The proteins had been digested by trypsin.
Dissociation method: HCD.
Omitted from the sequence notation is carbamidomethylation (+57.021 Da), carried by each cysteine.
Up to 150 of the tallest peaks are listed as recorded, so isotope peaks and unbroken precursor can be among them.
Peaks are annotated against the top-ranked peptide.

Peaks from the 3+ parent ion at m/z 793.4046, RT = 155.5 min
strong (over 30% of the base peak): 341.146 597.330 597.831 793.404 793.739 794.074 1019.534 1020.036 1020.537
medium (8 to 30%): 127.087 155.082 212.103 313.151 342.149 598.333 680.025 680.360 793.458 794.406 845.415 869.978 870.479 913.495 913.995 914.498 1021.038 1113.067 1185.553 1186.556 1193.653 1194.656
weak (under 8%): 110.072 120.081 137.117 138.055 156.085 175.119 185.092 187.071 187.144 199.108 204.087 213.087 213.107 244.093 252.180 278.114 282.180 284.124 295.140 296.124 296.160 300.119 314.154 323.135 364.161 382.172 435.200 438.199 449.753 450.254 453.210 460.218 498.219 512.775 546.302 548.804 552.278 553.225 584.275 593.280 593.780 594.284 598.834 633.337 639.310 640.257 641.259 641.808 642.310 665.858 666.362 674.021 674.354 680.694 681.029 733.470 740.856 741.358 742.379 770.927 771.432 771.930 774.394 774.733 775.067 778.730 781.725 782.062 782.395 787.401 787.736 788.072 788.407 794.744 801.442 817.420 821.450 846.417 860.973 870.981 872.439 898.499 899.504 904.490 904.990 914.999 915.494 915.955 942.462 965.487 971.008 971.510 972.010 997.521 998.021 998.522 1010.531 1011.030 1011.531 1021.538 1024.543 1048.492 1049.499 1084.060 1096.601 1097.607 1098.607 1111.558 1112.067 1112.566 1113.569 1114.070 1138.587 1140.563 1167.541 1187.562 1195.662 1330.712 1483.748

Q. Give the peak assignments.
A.
ion	m/z
y1 +R	175.119
y5++	296.160
y7 +PI	801.442
y8 +P	898.499
y8++	449.753
y10 +PT	1096.601
y10++	548.804
y11 +P	1193.653
y11++	597.330
y12 +H	1330.712
y12++	665.858
y14++ +PL	770.927
y15++ +T	821.450
y16++ +P	869.978
y17++ +S	913.495
y18++ +D	971.008
y19++ +P	1019.534
y20++ +E	1084.060
y21++ +G	1112.566
y22+++ +P	774.394
b2 +GP	155.082
b3 +G	212.103
b4 +E	341.146
b5 +P	438.199
b6 +D	553.225
b7 +S	640.257
b11	1048.492
b12 +H	1185.553
b12++	593.280
b13++ +P	641.808
b15++ +PT	740.856
y4-H2O	460.218
y16-H2O++	860.973
y17-H2O++	904.490
y19-H2O++	1010.531
b4-H2O	323.135
b12-H2O	1167.541
b12-H2O++	584.275
a2	127.087
a4	313.151
p-H2O+++	787.401
p+++	793.404
internal SP	185.092
internal GE	187.071
internal PT	199.108
internal PD	213.087
internal PGE	284.124
internal PDS	300.119
internal PDSPT	498.219
internal PTPLH	546.302
imm(H)	110.072
b2 13C	156.085
b3 13C	213.107
a4 13C	314.154
b4 13C	342.149
y8++ 13C	450.254
b12++ 13C	593.780
b12++ 13C2	594.284
y11++ 13C	597.831
y11++ 13C2	598.333
y11++ 13C3	598.834
b7 13C	641.259
b13++ 13C	642.310
y12++ 13C	666.362
b15++ 13C	741.358
y14++ 13C	771.432
y14++ 13C2	771.930
y22+++ 13C	774.733
y22+++ 13C2	775.067
p-H2O+++ 13C	787.736
p-H2O+++ 13C2	788.072
p-H2O+++ 13C3	788.407
p+++ 13C	793.739
p+++ 13C2	794.074
p+++ 13C3	794.406
y16++ 13C	870.479
y16++ 13C2	870.981
y8 13C	899.504
y17-H2O++ 13C	904.990
y17++ 13C	913.995
y17++ 13C2	914.498
y17++ 13C3	914.999
y18++ 13C	971.510
y18++ 13C2	972.010
y19-H2O++ 13C	1011.030
y19-H2O++ 13C2	1011.531
y19++ 13C	1020.036
y19++ 13C2	1020.537
y19++ 13C3	1021.038
b11 13C	1049.499
y10 13C	1097.607
y10 13C2	1098.607
y21++ 13C	1113.067
y21++ 13C2	1113.569
y21++ 13C3	1114.070
b12 13C	1186.556
b12 13C2	1187.562
y11 13C	1194.656
y11 13C2	1195.662

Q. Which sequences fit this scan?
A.
#1 GPGEPDSPTPLHPPTPPILSTDR: 0.99